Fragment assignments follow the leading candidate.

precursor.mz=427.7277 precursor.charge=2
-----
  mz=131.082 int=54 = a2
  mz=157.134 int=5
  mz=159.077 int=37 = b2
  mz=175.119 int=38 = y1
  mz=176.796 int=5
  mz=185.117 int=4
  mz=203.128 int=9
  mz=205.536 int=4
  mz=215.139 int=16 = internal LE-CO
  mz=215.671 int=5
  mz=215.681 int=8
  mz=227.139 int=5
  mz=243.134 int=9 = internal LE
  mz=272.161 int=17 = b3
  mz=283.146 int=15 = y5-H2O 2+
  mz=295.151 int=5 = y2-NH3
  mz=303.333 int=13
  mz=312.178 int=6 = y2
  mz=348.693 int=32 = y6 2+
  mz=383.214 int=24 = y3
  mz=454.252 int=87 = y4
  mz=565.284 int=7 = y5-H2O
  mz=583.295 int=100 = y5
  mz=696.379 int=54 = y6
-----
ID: SALEAAHR
P(correct): 99%
Mods: none; Elemental formula: C35H59N13O12; Error: +0.3 ppm; Matched intensity: 90%

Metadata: The protein sample was treated with trypsin for digestion. Mass spectrometer used: Q Exactive HF.